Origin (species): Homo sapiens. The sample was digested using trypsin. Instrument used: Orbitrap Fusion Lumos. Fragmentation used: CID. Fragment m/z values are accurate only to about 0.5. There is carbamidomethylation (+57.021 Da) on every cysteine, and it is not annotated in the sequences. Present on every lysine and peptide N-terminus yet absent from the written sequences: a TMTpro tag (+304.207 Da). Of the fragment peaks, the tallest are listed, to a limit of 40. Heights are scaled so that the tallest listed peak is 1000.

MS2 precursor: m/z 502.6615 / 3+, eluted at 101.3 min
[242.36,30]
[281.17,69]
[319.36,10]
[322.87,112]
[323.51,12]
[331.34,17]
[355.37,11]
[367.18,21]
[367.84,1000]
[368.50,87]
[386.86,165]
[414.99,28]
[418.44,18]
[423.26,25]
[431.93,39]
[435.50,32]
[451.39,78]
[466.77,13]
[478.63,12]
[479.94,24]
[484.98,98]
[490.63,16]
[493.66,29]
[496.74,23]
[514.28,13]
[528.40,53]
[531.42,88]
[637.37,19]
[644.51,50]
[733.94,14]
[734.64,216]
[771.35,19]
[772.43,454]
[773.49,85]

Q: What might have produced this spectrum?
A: LILQPWK, 0.99

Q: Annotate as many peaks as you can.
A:
  367.84 y3++
  772.43 b4+
  734.64 y3+
  386.86 b4++
  322.87 b3++
  531.42 b2+
  773.49 b4+ M+1
  451.39 y1+
  528.40 b6++
  644.51 b3+
  431.93 y4++
  435.50 b5++
  496.74 precursor-H2O+++